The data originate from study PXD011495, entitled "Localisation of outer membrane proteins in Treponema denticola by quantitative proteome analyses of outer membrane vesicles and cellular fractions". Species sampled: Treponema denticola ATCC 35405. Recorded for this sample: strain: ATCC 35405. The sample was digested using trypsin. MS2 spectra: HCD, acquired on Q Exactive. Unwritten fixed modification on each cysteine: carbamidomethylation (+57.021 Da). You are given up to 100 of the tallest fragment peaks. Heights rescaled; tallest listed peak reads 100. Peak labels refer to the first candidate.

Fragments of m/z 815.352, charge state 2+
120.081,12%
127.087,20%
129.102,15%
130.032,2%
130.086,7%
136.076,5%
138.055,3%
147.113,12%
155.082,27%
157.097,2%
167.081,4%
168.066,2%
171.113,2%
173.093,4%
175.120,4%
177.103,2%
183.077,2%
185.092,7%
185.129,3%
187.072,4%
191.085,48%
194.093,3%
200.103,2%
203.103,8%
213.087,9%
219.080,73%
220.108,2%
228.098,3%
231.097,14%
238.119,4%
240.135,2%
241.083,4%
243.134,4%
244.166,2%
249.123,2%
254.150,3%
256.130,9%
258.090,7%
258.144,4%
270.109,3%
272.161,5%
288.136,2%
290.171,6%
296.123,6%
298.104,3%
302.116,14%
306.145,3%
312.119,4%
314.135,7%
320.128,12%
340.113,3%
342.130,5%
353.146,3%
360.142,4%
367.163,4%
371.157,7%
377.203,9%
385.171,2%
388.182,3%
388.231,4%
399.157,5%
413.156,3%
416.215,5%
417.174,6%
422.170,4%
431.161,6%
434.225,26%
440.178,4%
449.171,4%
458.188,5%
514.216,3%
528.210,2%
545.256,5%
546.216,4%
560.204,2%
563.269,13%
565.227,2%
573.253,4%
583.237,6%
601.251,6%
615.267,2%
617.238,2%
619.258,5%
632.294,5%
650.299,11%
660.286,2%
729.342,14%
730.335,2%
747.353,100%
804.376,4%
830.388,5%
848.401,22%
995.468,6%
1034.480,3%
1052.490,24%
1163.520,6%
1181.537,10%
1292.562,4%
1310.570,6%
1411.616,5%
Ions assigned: 147.113 y1 +K, 290.171 y2 +E(+14.02), 377.203 y3 +S, 434.225 y4 +G, 563.269 y5 +E, 650.299 y6 +S, 747.353 y7 +P, 848.401 y8 +T, 995.468 y9 +F, 1052.490 y10 +G, 1181.537 y11 +E, 1310.570 y12 +E, 1411.616 y13 +T, 219.080 b2 +M(+15.99)A, 320.128 b3 +T, 449.171 b4 +E, 129.102 y1-H2O, 130.086 y1-NH3, 272.161 y2-H2O, 416.215 y4-H2O, 545.256 y5-H2O, 632.294 y6-H2O, 729.342 y7-H2O, 830.388 y8-H2O, 1034.480 y10-H2O, 1163.520 y11-H2O, 1292.562 y12-H2O, 155.082 b2-CH4SO, 256.130 b3-CH4SO, 302.116 b3-H2O, 385.171 b4-CH4SO, 431.161 b4-H2O, 514.216 b5-CH4SO, 560.204 b5-H2O, 191.085 a2, 157.097 internal PS-CO, 167.081 internal PS-H2O, 173.093 internal AT, 185.092 internal PS, 187.072 internal EG, 203.103 internal TE-CO, 213.087 internal TE-H2O, 231.097 internal TE, 249.123 internal FT, 288.136 internal GFT-H2O, 296.123 internal PSE-H2O, 306.145 internal GFT, 314.135 internal PSE, 342.130 internal TEE-H2O, 360.142 internal TEE, 371.157 internal PSEG, 458.188 internal PSEGS, 601.251 internal PSEGSE(+14.02), 120.081 F immonium
Interpretation: M(+15.99)ATEEGFTPSEGSE(+14.02)K [0.90]
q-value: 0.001; Taxon: Treponema denticola; Order not fixed by the main ion series: M1-A2